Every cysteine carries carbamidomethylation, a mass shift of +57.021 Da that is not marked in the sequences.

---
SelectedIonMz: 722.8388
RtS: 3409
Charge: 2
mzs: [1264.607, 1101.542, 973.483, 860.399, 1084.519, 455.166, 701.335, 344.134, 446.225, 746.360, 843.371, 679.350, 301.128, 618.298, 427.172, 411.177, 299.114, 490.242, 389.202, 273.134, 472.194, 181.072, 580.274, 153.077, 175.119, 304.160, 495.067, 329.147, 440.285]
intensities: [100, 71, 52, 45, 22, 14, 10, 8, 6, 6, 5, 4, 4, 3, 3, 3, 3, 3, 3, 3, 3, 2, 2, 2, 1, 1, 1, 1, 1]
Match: (+43.01)-HYQINQQWER, strong
Intensity explained: 88% | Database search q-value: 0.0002 | From protein: Fibronectin (FN1, P02751) | Species: Homo sapiens | Observed mass: 1443.663 Da | Residues whose order the peaks leave open: none
Peak annotations:
y1	175.119
y2	304.160
y3	490.242
y4	618.298
y5	746.360
y6	860.399
y7	973.483
y8	1101.542
y9	1264.607
b1	181.072
b2	344.134
b3	472.194
y6-NH3	843.371
y8-NH3	1084.519
b3-NH3	455.166
a1	153.077

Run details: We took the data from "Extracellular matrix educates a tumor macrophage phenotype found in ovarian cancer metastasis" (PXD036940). Sample organism: Homo sapiens. Sample details: clinical group: ovarian cancer metastasis; extract: ECM enrichment, urea solubilization, trypsin digest. Proteolytic enzyme: trypsin. The peptides were measured on Q Exactive.